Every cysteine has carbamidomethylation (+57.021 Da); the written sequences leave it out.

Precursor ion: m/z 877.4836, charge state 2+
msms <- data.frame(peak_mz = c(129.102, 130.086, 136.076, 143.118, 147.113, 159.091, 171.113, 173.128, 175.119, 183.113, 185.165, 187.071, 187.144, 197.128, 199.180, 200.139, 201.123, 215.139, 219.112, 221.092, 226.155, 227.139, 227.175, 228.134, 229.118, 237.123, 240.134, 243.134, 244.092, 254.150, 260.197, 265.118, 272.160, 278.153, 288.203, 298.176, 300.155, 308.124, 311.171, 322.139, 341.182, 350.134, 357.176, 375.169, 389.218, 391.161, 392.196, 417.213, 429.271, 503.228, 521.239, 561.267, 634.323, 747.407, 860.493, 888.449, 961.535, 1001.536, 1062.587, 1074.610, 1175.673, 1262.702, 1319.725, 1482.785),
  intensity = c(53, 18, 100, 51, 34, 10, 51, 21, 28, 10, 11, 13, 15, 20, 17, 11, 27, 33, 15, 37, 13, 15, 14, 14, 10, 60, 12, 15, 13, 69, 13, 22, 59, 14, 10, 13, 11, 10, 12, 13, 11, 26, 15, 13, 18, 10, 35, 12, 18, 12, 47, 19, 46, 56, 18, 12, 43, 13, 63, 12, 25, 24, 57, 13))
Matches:
1. GLTYGSLTTIIIENMK 0.90
PTMs: none; Molecular formula: C78H132N18O25S; Theoretical neutral mass: 1752.9332 Da; Explained intensity: 81%; Cleavages seen: 14 of 15; Taxon: Roseburia intestinalis; Observed mass: 1752.953 Da; Stretches of unproven order: G1-L2
Fragment annotation: 129.102 (y1-H2O+); 130.086 (y1-NH3+); 136.076 (imm(Y)); 143.118 (a2+); 147.113 (y1+); 171.113 (b2+); 173.128 (internal-SL-CO); 183.113 (internal-SL-H2O); 187.144 (internal-LT-CO); 197.128 (internal-LT-H2O); 199.180 (internal-II-CO); 201.123 (internal-SL); 215.139 (internal-LT); 221.092 (internal-YG); 227.175 (internal-II); 237.123 (internal-TY-CO); 243.134 (internal-IE); 244.092 (internal-EN); 254.150 (b3-H2O+); 265.118 (internal-TY); 272.160 (b3+); 278.153 (y2+); 308.124 (internal-YGS); 322.139 (internal-TYG); 357.176 (internal-IEN); 375.169 (y3-NH3+); 392.196 (y3+); 417.213 (b4-H2O+); 429.271 (internal-LTTI); 503.228 (y4-H2O+); 521.239 (y4+); 561.267 (b6-H2O+); 634.323 (y5+); 747.407 (y6+); 860.493 (y7+); 961.535 (y8+); 1062.587 (y9+); 1175.673 (y10+); 1262.702 (y11+); 1319.725 (y12+); 1482.785 (y13+)

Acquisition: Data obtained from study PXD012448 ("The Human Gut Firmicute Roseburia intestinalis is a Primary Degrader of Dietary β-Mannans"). Organism: Roseburia intestinalis L1-82. The sample: strain: L1-82; genome: PRJNA30005; medium: YCFA with 0.5% glucose; time: mid-exponential phase. Digestion enzyme: trypsin. Instrument and fragmentation method: Q Exactive, HCD.